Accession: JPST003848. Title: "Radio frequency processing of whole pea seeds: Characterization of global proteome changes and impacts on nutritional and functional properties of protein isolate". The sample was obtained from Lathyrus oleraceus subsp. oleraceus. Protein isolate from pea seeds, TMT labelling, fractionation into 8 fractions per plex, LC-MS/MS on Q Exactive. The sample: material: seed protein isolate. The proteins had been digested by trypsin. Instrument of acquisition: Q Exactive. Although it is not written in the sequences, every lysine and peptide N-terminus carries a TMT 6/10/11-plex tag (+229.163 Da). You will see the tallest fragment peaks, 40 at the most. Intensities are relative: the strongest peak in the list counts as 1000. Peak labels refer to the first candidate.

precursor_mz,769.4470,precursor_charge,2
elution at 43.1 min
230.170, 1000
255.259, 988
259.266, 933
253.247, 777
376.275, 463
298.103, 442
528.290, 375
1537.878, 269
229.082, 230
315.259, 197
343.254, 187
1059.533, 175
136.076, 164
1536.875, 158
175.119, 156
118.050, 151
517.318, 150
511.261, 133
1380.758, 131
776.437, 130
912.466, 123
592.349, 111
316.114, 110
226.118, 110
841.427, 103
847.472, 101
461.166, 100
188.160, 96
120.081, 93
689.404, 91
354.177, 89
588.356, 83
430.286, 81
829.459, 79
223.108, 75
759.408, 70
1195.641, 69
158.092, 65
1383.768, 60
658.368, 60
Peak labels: y1 376.275, y3 592.349, y10 1195.641, b1 343.254, b2 430.286, b3 517.318, b4 588.356, b5 689.404, b6 776.437, b7 847.472, b7-H2O 829.459, a1 315.259, parent 1537.878, cleaved tag 230.170
Best match: ISSATSAVTDK (99%)
Formula: C60[13C]8H118N14[15N]2O23; Calculated monoisotopic mass: 1536.8765 Da; Precursor error: +1.9 ppm; Intensity explained: 34%; Backbone bonds with an ion: 9 of 10; Observed mass: 1536.879 Da; Order not shown by the fragments: T9-D10